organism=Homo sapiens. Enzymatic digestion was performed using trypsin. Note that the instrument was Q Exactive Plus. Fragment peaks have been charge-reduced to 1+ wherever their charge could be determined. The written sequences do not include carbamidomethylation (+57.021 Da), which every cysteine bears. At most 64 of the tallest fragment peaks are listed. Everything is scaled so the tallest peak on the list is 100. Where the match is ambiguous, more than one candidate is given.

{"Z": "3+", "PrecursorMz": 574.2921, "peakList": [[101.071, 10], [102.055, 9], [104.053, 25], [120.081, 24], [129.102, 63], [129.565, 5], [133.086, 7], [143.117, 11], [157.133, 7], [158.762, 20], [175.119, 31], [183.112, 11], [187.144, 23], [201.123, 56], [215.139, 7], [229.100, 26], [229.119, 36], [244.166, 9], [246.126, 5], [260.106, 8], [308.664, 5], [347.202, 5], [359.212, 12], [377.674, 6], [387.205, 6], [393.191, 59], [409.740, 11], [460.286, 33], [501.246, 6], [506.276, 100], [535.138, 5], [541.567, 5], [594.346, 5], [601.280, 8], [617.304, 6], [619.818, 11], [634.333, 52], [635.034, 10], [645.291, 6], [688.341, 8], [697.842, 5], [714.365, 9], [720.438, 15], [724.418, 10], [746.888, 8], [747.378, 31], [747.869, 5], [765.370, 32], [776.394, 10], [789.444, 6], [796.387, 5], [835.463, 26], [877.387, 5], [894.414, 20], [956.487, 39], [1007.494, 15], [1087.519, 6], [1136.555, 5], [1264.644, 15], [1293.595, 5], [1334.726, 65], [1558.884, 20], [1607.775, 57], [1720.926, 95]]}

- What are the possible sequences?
  LDVEKELEMQISMR (99%)

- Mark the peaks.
  101.07  immonium Q
102.06  immonium E
104.05  immonium M
175.12  y1
201.12  a2
229.12  b2
260.11  int(MQ)
308.66  y5-H2O^2
393.19  y3
506.28  y4
617.30  y5-NH3
634.33  y5
688.34  y11-H2O^2
714.37  b6
746.89  y12^2
747.38  y6-H2O
765.37  y6
877.39  y7-NH3
894.41  y7
956.49  b8
1007.49  y8
1087.52  b9
1136.56  y9
1264.64  y10
1607.78  y13

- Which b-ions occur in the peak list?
  b2, b6, b8 and b9.

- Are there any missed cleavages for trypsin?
  The sequence shows 1: after K5.

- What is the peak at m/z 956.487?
  The annotation at m/z 956.487 is b8, which stands for the first 8 residues (LDVEKELE), charge 1+.